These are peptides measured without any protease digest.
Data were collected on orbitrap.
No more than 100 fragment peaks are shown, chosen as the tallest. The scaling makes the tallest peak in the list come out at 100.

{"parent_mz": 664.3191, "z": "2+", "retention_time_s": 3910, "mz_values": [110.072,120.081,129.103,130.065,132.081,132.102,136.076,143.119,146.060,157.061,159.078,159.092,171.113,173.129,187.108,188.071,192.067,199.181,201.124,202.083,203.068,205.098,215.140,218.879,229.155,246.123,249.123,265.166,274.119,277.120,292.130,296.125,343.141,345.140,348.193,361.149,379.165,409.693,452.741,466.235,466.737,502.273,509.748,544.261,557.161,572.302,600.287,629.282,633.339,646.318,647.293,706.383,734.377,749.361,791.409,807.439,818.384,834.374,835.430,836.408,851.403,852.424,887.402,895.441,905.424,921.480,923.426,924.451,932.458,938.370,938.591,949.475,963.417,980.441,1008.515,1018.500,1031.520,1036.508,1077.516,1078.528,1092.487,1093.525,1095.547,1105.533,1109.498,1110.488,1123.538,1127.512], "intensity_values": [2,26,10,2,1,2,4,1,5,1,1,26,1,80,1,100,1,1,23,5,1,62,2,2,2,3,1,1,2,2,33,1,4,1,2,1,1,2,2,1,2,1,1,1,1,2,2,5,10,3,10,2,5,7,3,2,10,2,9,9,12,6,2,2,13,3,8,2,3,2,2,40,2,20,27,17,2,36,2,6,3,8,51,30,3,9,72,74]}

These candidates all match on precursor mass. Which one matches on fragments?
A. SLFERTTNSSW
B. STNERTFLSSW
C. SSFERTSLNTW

Result: A, SLFERTTNSSW. Series b and y, matched ions: 14 for A, 6 for B and 2 for C.

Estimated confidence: 99%
Assigned peaks: imm(F) 120.081 | imm(W) 159.092 | a2+ 173.129 | b2+ 201.124 | internal NS 202.083 | y1+ 205.098 | internal FE-CO 249.123 | y2-H2O+ 274.119 | internal FE 277.120 | y2+ 292.130 | b3+ 348.193 | y3-H2O+ 361.149 | y3+ 379.165 | b8-H2O++ 466.235 | b9-H2O++ 509.748 | b5+ 633.339 | b6+ 734.377 | a7+ 807.439 | y7-NH3+ 834.374 | b7+ 835.430 | y7+ 851.403 | a8+ 921.480 | b8-NH3+ 932.458 | b8+ 949.475 | y8-NH3+ 963.417 | y8+ 980.441 | a9+ 1008.515 | b9-H2O+ 1018.500 | b9+ 1036.508 | a10+ 1095.547 | b10-H2O+ 1105.533 | y9-H2O+ 1109.498 | y9-NH3+ 1110.488 | b10+ 1123.538 | y9+ 1127.512